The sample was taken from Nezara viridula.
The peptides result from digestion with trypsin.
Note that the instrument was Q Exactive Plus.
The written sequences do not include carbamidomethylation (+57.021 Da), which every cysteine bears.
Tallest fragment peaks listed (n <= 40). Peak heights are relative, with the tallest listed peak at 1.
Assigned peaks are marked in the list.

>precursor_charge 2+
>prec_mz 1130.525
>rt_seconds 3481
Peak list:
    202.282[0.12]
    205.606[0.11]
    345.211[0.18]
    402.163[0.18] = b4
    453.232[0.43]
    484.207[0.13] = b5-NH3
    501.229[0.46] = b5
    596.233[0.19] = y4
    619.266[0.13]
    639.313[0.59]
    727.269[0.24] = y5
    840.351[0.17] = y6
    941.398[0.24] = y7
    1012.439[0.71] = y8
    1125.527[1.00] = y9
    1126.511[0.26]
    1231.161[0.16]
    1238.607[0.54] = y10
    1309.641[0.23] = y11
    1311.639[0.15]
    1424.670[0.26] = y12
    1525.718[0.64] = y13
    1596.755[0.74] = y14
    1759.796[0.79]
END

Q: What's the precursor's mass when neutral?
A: That works out to 2259.035 Da: (m/z − 1.00728) × 2.

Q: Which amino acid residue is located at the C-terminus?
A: R = arginine.

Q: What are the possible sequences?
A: TEGNVYATDAILATLMCCTR [0.99]

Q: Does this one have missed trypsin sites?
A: No missed cleavages.

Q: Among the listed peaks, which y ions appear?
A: y4, y5, y6, y7, y8, y9, y10, y11, y12, y13 and y14.